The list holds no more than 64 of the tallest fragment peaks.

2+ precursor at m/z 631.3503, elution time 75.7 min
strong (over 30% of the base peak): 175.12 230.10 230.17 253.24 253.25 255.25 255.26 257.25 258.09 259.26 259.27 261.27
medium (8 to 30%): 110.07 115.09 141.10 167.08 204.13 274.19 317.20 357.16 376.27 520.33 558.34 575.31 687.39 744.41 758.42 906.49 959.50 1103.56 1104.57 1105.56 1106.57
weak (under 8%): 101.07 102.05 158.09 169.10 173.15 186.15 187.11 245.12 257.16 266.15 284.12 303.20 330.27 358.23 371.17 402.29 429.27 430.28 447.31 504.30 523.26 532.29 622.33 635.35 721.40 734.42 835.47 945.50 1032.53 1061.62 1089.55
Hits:
- [+229.1629]-SIQEATEVR: fairly high
Chemical formula: C50[13C]4H93N14[15N]O19
Calculated mass: 1260.6877 Da
Intensity explained: 21%
Bonds covered: 7 of 8
Protein's organism: Mytilus galloprovincialis
Order not shown by the fragments: T6-E7
Ion assignments: 101.07 [immonium Q], 102.05 [immonium E], 158.09 [y1-17], 175.12 [y1], 230.17 [tag ion], 257.16 [y2-17], 274.19 [y2], 317.20 [b1], 402.29 [a2], 430.28 [b2], 558.34 [b3], 575.31 [y5], 687.39 [b4], 758.42 [b5], 945.50 [y8]

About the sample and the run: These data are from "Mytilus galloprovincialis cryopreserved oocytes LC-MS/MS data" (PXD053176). The sample derives from Mytilus galloprovincialis. Conditions of this sample: material: oocytes; multiplexed conditions: seawater control, DMSO 1.5 M, ethylene glycol 1.5 M, each cryoprotectant with flash freezing or monitored slow freezing; fraction: 1. Proteins were proteolysed with trypsin. Spectrometer: LTQ Orbitrap Elite.